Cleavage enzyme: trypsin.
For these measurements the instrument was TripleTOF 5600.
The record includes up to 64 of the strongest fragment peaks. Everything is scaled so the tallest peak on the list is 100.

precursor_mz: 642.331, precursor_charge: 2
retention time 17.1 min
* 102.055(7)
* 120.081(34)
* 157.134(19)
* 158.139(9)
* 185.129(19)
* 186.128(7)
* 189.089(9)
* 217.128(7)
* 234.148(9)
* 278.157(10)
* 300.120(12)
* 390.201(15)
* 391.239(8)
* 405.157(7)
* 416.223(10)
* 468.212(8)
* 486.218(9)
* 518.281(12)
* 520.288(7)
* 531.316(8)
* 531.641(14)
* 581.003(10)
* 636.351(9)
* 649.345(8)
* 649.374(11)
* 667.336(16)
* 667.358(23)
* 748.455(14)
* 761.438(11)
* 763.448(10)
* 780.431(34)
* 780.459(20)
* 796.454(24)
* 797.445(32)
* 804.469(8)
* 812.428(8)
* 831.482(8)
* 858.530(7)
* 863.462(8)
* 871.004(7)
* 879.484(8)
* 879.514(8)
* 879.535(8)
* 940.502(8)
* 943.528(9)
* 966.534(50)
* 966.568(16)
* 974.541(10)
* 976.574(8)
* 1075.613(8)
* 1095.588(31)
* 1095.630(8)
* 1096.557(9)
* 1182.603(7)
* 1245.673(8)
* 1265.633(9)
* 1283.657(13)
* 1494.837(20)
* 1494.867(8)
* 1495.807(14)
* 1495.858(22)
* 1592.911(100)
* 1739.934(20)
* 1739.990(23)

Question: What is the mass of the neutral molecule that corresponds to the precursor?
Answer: 1282.647 Da, from (m/z − 1.00728) × 2.

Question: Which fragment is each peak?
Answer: 278.16 y2 | 391.24 y3 | 520.29 y4 | 667.36 y5 | 780.43 y6 | 879.51 y7 | 966.53 y8 | 1095.59 y9 | 1182.60 y10 | 189.09 b2 | 405.16 b4 | 649.35 y5-H2O | 300.12 b3-H2O | 486.22 b5-H2O | 102.06 immonium E | 120.08 immonium F

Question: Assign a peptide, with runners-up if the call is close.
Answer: TSESVLFELMK (high, 99%)

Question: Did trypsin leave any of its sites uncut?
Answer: None were missed.

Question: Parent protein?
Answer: Isochorismatase domain-containing protein 1 (A0AAF5DDT9), residues 174 to 184 (not unique: other genes encoding it, 2).

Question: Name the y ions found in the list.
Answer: y2, y3, y4, y5, y6, y7, y8, y9 and y10.

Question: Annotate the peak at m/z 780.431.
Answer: It is y6 at m/z 780.431: the last 6 residues (LFELMK), charge 1+.